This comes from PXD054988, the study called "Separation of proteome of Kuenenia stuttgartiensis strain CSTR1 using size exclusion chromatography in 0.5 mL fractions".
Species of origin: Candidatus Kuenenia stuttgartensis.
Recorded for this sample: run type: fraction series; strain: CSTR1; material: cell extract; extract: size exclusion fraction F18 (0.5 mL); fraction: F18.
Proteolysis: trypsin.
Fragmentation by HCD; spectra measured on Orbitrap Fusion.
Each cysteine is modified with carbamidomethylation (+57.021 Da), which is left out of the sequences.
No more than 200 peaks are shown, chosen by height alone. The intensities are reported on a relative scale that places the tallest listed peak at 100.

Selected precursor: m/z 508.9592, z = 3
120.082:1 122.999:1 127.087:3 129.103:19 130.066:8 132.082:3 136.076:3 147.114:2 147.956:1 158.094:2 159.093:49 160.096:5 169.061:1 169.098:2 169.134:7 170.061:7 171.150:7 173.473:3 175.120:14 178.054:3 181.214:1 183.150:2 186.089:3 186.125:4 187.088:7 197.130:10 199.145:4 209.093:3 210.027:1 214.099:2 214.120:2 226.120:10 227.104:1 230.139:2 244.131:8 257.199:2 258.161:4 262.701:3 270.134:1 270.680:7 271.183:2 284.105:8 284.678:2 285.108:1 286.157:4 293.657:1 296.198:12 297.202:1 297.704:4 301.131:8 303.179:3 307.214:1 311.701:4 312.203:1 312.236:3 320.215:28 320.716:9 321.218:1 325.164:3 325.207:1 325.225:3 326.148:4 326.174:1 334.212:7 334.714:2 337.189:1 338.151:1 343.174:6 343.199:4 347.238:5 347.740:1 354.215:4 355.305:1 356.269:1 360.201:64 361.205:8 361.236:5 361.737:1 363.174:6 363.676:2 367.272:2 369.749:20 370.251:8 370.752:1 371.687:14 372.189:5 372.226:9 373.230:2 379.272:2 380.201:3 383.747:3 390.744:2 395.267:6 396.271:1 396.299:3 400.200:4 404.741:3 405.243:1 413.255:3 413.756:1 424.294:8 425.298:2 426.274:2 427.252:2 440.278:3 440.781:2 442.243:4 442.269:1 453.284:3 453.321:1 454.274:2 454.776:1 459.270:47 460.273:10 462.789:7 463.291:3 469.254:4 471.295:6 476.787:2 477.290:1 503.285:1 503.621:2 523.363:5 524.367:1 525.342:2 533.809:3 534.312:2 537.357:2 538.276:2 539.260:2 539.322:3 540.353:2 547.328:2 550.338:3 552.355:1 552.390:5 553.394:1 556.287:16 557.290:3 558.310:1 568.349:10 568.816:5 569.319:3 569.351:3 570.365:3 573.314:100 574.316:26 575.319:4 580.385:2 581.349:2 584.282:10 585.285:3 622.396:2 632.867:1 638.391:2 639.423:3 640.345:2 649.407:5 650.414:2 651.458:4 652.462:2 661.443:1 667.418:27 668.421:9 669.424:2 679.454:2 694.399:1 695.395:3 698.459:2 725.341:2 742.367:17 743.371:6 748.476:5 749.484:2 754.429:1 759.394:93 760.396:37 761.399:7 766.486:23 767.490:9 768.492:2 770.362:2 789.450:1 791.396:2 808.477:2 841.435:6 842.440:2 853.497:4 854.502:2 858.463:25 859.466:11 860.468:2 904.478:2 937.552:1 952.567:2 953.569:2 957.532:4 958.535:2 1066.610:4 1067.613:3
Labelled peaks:
y1 175.120
y2 303.179
y3 360.201
y4 459.270
y4++ 230.139
y5 573.314
y6 759.394
y6++ 380.201
y7 858.463
y8 957.532
b2 244.131
b3 372.226
b5 568.349
b5++ 284.678
b6 667.418
b6++ 334.212
b7 766.486
b7++ 383.747
b8 952.567
b8++ 476.787
b9 1066.610
b9++ 533.809
y1-NH3 158.094
y3-NH3 343.174
y4-NH3 442.243
y5-NH3 556.287
y6-NH3 742.367
y6-NH3++ 371.687
y7-NH3 841.435
y10-NH3++ 568.816
y11-NH3++ 632.867
b2-H2O 226.120
b2-NH3 227.104
b3-H2O 354.215
b5-H2O 550.338
b6-H2O 649.407
b6-H2O++ 325.207
b7-H2O 748.476
a5 540.353
a6 639.423
parent-NH3+++ 503.285
internal PV-CO 169.134
internal VV-CO 171.150
internal GQ 186.089
internal NV-CO 186.125
internal PV 197.130
internal VV 199.145
internal NV 214.120
internal KK 257.199
internal VW-CO 258.161
internal VW 286.157
internal PVV 296.198
internal WN 301.131
internal KPV 325.225
internal PVVV 395.267
internal VWN 400.200
internal KPVV 424.294
internal KKPV 453.321
internal PVVVW 581.349
internal PVVVWN 695.395
Imm-W 159.093
Imm-W isotope 160.096
internal PVV isotope 297.202
b6++ isotope 334.714
y3 isotope 361.205
y6-NH3++ isotope 372.189
b3 isotope 373.230
internal PVVV isotope 396.271
internal KPVV isotope 425.298
y4 isotope 460.273
b8++ isotope 477.290
parent-NH3+++ isotope 503.621
b9++ isotope 534.312
y5-NH3 isotope 557.290
y10-NH3++ isotope 569.319
b5 isotope 569.351
y5 isotope 574.316
y5 2nd isotope 575.319
b6-H2O isotope 650.414
b6 isotope 668.421
b6 2nd isotope 669.424
y6-NH3 isotope 743.371
b7-H2O isotope 749.484
y6 isotope 760.396
y6 2nd isotope 761.399
b7 isotope 767.490
b7 2nd isotope 768.492
y7-NH3 isotope 842.440
y7 isotope 859.466
y7 2nd isotope 860.468
b8 isotope 953.569
y8 isotope 958.535
b9 isotope 1067.613
Sequence: DKKPVVVWNVGQR
Estimated confidence: firm, 98%
Cleavages seen: 10 of 12
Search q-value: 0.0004
Protein match: Pre-heme d1 synthase (moaA, Q1Q045)
Protein positions: 37-49
Protein's organism: Kuenenia stuttgartiensis
Precursor neutral mass: 1523.856 Da
Order taken from the database: D1-K2, P4-V5